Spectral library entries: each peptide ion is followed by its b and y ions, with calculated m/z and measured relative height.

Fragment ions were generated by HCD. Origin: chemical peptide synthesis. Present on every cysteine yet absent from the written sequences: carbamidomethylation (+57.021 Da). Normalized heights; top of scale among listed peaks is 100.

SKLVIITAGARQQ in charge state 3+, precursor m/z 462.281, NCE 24
- 559.295 / 100 y5
- 630.332 / 47 y6
- 541.371 / 46 b5
- 731.379 / 32 y7
- 654.455 / 23 b6
- 315.670 / 17 y6 2+
- 366.193 / 15 y7 2+
- 502.273 / 14 y4
- 428.287 / 11 b4
- 755.503 / 11 b7
- 378.255 / 10 b7 2+
- 431.236 / 7 y3
- 280.151 / 6 y5 2+
- 147.076 / 5 y1
- 216.134 / 4 b2
- 619.883 / 3 b12 2+
- 327.731 / 2 b6 2+
- 329.218 / 2 b3
- 422.735 / 2 y8 2+
- 555.853 / 2 b11 2+
- 271.189 / 1 b5 2+
- 844.464 / 1 y8

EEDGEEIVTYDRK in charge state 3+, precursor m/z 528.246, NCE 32
- 682.352 / 100 y5
- 781.420 / 75 y6
- 662.823 / 36 y11 2+
- 581.304 / 31 y4
- 605.309 / 27 y10 2+
- 431.141 / 24 b4
- 303.214 / 18 y2
- 512.277 / 17 y8 2+
- 894.504 / 16 y7
- 341.680 / 15 y5 2+
- 391.214 / 15 y6 2+
- 259.092 / 14 b2
- 418.241 / 12 y3
- 447.756 / 12 y7 2+
- 147.113 / 11 y1
- 1023.547 / 8 y8
- 576.798 / 7 y9 2+
- 689.226 / 6 b6
- 291.156 / 4 y4 2+
- 560.183 / 3 b5
- 727.344 / 3 y12 2+
- 802.310 / 2 b7
- 152.111 / 1 y2 2+

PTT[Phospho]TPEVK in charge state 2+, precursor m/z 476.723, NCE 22
- 246.181 / 100 y2
- 707.265 / 82 b6
- 573.324 / 54 y5
- 147.113 / 52 y1
- 380.122 / 52 b3
- 855.386 / 44 y7
- 472.277 / 40 y4
- 481.169 / 35 b4
- 199.108 / 30 b2
- 754.338 / 21 y6

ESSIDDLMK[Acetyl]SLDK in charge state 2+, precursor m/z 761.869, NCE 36
- 1106.540 / 100 y9
- 462.256 / 94 y4
- 632.361 / 75 y5
- 763.402 / 73 y6
- 991.513 / 42 y8
- 262.140 / 39 y2
- 876.486 / 37 y7
- 375.224 / 25 y3
- 147.113 / 18 y1
- 1219.624 / 14 y10
- 217.082 / 13 b2
- 304.114 / 13 b3
- 1306.656 / 12 y11
- 1393.688 / 2 y12

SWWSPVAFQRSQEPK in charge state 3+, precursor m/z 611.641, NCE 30
- 780.402 / 100 y13 2+
- 643.846 / 67 y11 2+
- 687.362 / 61 y12 2+
- 274.119 / 46 b2
- 244.166 / 25 y2
- 1090.564 / 7 y9
- 1019.527 / 5 y8
- 545.786 / 4 y9 2+
- 1286.685 / 4 y11
- 460.198 / 3 b3
- 872.458 / 3 y7
- 147.113 / 2 y1
- 595.320 / 2 y10 2+
- 744.400 / 2 y6
- 1189.632 / 2 y10
- 873.442 / 1 y14 2+